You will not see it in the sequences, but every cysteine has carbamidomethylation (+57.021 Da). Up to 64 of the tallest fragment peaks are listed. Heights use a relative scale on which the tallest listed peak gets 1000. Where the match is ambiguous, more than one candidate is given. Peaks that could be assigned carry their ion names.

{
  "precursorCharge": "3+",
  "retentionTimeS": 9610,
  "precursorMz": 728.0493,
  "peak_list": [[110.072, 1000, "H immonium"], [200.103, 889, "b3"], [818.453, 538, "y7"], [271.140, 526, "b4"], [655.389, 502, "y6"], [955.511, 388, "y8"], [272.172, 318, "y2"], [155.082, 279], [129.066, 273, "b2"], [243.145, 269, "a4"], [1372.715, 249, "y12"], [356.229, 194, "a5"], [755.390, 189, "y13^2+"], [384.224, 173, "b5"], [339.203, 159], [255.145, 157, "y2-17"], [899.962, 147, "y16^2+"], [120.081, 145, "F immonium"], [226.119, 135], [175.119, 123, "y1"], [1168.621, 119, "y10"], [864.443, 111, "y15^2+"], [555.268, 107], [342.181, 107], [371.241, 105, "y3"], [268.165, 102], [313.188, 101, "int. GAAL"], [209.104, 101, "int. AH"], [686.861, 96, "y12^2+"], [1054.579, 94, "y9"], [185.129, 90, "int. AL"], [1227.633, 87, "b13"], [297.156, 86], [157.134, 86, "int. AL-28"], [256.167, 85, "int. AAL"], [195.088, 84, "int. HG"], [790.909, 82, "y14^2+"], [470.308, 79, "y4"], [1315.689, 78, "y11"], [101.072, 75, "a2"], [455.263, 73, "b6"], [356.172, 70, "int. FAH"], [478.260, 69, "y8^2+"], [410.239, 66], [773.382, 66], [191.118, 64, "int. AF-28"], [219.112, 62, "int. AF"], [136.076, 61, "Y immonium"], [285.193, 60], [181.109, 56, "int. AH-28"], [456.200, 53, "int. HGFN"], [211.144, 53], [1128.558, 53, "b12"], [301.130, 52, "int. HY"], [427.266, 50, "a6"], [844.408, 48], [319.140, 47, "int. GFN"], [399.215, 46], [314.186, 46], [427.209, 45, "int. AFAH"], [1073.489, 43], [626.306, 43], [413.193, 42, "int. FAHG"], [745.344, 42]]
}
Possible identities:
#1 AGAALAFAHGFNVHYGQVVPR (very high, 99%)
Modifications: none | Theoretical neutral mass: 2181.1232 Da | Error: +1.3 ppm | Intensity explained: 85% | Protein's organism: Bordetella bronchiseptica | Measured neutral mass: 2181.126 Da

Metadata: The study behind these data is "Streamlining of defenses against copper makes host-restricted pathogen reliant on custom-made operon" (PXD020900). Sample origin: Bordetella bronchiseptica. Sample conditions: material: cells; medium: Stainer-Scholte medium. The sample was digested using trypsin. Instrument: Q Exactive.